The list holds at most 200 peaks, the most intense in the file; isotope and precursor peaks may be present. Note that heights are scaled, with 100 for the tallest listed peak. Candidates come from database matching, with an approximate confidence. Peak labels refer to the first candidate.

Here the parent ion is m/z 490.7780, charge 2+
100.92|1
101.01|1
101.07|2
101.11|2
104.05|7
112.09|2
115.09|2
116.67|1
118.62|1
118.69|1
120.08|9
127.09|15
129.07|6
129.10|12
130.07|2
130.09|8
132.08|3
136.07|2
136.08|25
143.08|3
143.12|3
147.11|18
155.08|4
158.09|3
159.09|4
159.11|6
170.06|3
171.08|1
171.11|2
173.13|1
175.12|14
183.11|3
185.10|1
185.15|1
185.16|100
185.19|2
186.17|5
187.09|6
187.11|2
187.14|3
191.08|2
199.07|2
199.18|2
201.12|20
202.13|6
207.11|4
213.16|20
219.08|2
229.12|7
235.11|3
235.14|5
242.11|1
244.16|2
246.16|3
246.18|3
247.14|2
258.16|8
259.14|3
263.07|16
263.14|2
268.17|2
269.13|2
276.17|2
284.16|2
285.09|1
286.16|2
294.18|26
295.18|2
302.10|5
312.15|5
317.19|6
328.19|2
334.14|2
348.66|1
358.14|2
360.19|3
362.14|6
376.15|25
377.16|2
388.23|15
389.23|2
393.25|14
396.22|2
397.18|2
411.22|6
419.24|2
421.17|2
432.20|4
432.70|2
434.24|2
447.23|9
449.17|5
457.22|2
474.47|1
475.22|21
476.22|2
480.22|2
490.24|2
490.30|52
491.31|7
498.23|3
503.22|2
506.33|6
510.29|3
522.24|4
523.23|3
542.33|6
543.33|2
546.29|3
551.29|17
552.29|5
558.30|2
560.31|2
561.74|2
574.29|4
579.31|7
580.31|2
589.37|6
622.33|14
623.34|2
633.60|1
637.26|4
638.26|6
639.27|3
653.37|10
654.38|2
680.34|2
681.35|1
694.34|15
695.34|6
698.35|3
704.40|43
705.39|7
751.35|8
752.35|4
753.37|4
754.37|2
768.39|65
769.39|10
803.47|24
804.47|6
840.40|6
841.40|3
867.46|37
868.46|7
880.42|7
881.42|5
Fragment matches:
* 147.11 = y1 +K
* 294.18 = y2 +F
* 393.25 = y3 +V
* 506.33 = y4 +L
* 653.37 = y5 +M[+15.9949]
* 768.39 = y6 +D
* 867.46 = y7 +V
* 434.24 = y7²⁺
* 213.16 = b2 +IV
* 328.19 = b3 +D
* 475.22 = b4 +M[+15.9949]
* 129.10 = y1-H2O
* 130.09 = y1-NH3
* 276.17 = y2-H2O
* 589.37 = y5-CH4SO
* 704.40 = y6-CH4SO
* 803.47 = y7-CH4SO
* 411.22 = b4-CH4SO
* 457.22 = b4-H2O
* 185.16 = a2
* 447.23 = a4
* 247.14 = int VF
* 263.07 = int DM[+15.9949]
* 360.19 = int M[+15.9949]LV
* 362.14 = int VDM[+15.9949]
* 376.15 = int DM[+15.9949]L
* 101.11 = immonium K
* 104.05 = immonium M
* 120.08 = immonium F
* 186.17 = a2 isotope
* 295.18 = y2 isotope
* 377.16 = int DM[+15.9949]L isotope
* 476.22 = b4 isotope
* 654.38 = y5 isotope
* 705.39 = y6-CH4SO isotope
* 769.39 = y6 isotope
* 804.47 = y7-CH4SO isotope
Peptide call: IVDM[+15.9949]LVFK
Match probability: 99%
Modifications: oxidation on M4 | Formula: C46H77N9O12S | Precursor error: +0.2 ppm | Protein match: NADH dehydrogenase [ubiquinone] 1 alpha subcomplex subunit 6 (AXG93_812s1100, A0A176VZI0) | Residues: 75-82 | Protein's organism: Marchantia polymorpha | Measured neutral mass: 979.541 Da
Probable co-eluting peptide: AGAGSATLSMAYAAAR, 3+, precursor 490.25. Ions: b2 129.07, y1 175.12, y2 246.16, y3 317.19, y4 388.23, y5 551.29, y6 622.33, y7 753.37, y8 840.40

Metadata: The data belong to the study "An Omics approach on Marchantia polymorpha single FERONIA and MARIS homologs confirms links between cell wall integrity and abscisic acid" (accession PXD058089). The analysed material came from Marchantia polymorpha. Recorded for this sample: run type: fraction series; material: thallus with rhizoids; pooled conditions: Tak-1, Tak-2, Mpfer-1, Mpmri-1; extract: strong cation exchange fractionation; fraction: SCX fraction 5. The protein sample was treated with trypsin for digestion. MS/MS on Q Exactive Plus, fragmentation by HCD.